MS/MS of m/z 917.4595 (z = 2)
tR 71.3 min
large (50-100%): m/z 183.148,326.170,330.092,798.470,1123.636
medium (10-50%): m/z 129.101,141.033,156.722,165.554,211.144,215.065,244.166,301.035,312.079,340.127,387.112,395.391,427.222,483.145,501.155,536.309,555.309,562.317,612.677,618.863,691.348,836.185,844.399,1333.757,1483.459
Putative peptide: [Formyl]-DADGNPLPIDPLTDKPK
Chance of being right: 85%
Also possible: none found
Mods: formylation on the N-terminus
Formula: C80H128N20O29
Calculated monoisotopic mass: 1832.9156 Da
Precursor error: -6.1 ppm
Explained intensity: 76%
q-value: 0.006
From protein: Putative Nitrite oxidoreductase, cytochrome c containing membrane subunit (NITMOv2_3640, A0A0K2GHE3)
Position in protein: 288-304
Protein's organism: Nitrospira moscoviensis
Measured neutral mass: 1832.904 Da
Residues whose order the peaks leave open: D1-A2, P8-D10, P11-K15
Ion assignments:
129.10	y1-H2O
183.15	PL-CO internal
211.14	PL internal
215.07	b2
244.17	y2
312.08	b3-H2O
326.17	PID internal
330.09	b3
387.11	b4
483.15	b5-H2O
501.16	b5
536.31	PLPID internal
555.31	PLTDK internal
562.32	y10^2
618.86	y11^2
798.47	y7
844.40	b16^2
1123.64	y10
1333.76	y12

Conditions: Species sampled: Nitrospira moscoviensis. The enzyme used for digestion was trypsin. Acquisition instrument: Q Exactive.